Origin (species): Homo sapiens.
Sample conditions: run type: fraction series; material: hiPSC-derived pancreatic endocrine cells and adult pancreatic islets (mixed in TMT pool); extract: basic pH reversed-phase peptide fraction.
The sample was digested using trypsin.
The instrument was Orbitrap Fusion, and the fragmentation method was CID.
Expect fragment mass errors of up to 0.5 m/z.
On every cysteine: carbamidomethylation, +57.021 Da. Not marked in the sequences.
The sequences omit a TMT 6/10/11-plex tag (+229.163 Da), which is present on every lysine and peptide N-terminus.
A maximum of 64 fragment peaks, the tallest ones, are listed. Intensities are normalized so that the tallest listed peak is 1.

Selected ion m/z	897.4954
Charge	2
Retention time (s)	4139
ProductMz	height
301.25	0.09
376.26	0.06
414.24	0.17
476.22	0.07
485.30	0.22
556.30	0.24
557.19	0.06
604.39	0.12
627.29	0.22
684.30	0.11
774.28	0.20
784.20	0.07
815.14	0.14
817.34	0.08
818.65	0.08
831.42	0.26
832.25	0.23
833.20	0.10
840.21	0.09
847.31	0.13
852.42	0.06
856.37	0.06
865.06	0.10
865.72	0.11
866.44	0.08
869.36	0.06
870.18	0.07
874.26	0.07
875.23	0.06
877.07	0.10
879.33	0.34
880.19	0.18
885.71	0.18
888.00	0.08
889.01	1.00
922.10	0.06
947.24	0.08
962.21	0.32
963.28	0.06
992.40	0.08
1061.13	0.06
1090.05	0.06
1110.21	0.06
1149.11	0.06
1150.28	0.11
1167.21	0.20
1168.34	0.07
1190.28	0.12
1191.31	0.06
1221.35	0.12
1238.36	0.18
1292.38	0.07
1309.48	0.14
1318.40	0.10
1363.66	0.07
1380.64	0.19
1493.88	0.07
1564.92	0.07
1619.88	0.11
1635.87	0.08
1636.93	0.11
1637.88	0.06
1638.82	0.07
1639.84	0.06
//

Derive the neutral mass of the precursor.
1792.976 Da, the result of (m/z minus 1.00728) times 2.

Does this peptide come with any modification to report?
No, nothing to report.

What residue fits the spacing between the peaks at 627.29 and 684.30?
They sit 57.01 apart, and that matches glycine (G) (residue mass 57.02).

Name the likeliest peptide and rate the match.
ALAAAGYDVEKNN - near certain, 99%

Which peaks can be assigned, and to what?
301.25 b1+
414.24 b2+
485.30 b3+
556.30 b4+
557.19 b4+ iso1
604.39 y3+
627.29 b5+
684.30 b6+
774.28 b11++
831.42 b12++
847.31 b7+
947.24 y6+
962.21 b8+
963.28 b8+ iso1
1167.21 y8+
1168.34 y8+ iso1
1190.28 b10+
1191.31 b10+ iso1
1238.36 y9+
1292.38 y10-NH3+
1309.48 y10+
1363.66 y11-NH3+
1380.64 y11+

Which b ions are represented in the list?
b1, b2, b3, b4, b5, b6, b7, b8, b10, b11 and b12.

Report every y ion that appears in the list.
y3, y6, y8, y9, y10 and y11.

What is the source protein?
Histone H1.4 (H1-4, P10412), residues 65 to 77 (not unique: other genes encoding it, 4).

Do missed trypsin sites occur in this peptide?
It contains 1, located after K11.